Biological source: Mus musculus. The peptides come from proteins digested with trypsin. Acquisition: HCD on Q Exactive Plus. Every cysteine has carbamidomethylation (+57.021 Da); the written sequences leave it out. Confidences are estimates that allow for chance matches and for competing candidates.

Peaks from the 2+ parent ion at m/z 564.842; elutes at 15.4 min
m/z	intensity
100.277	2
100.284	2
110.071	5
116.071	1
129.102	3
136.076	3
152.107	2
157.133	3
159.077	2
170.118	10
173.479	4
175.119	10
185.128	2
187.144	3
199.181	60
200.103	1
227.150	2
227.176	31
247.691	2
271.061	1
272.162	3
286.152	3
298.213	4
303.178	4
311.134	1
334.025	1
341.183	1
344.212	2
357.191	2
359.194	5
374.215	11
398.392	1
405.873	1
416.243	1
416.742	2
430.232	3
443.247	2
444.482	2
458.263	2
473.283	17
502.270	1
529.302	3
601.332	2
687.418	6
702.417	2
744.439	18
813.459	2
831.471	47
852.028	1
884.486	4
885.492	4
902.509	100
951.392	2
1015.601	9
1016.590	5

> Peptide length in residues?
Its length is 10 residues.

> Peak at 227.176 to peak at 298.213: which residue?
Peak-to-peak difference 71.037; matches alanine (A), residue mass 71.037.

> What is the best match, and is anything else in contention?
LLASGK[hydroxyisobutyryl]VAQR
How sure: fairly confident, 90%
Other possibilities: nothing close

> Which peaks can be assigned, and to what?
157.133 (int. LA-CO), 159.077 (int. AS), 175.119 (y1), 185.128 (int. LA), 199.181 (a2), 200.103 (int. AQ), 227.176 (b2), 272.162 (int. GK[hydroxyisobutyryl]), 286.152 (y2-NH3), 298.213 (b3), 303.178 (y2), 341.183 (int. SGK[hydroxyisobutyryl]-H2O), 344.212 (y5^2), 357.191 (y3-NH3), 359.194 (int. SGK[hydroxyisobutyryl]), 374.215 (y3), 416.243 (y7^2), 430.232 (int. ASGK[hydroxyisobutyryl]), 443.247 (y8-NH3^2), 458.263 (int. SGK[hydroxyisobutyryl]V), 473.283 (y4), 687.418 (y5), 744.439 (y6), 813.459 (y7-H2O), 831.471 (y7), 902.509 (y8), 1015.601 (y9)